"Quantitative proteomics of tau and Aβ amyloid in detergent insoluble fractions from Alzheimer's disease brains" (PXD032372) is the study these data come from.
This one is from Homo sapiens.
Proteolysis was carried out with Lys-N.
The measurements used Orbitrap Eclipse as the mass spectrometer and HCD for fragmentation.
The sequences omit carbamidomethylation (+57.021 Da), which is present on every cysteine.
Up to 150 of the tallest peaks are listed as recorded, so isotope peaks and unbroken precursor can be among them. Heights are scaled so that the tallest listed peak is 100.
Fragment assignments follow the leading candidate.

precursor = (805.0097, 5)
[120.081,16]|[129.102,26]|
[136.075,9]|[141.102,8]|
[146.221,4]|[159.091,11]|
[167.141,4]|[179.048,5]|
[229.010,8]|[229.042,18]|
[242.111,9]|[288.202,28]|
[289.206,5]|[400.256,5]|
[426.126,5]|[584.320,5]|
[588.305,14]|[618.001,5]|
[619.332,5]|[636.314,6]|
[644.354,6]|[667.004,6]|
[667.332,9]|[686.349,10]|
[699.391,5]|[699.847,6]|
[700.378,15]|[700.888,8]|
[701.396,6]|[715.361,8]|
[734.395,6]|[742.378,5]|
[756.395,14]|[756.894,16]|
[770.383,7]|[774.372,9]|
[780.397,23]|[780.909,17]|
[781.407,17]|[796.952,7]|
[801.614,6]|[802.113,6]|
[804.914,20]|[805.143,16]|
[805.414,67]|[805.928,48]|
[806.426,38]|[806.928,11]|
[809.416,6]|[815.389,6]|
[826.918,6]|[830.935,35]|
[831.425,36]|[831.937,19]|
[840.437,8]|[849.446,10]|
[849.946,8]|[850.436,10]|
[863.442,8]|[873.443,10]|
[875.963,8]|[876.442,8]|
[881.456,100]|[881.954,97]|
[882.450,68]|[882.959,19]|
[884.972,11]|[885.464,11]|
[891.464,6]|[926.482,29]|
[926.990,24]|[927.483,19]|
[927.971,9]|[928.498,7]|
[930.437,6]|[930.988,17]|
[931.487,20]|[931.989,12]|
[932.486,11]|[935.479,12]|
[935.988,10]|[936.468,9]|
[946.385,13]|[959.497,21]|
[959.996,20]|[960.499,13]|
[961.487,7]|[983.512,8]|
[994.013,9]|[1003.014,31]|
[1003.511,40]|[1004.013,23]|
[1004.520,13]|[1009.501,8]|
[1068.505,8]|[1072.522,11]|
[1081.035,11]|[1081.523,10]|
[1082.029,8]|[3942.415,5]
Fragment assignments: -
Top candidate: none found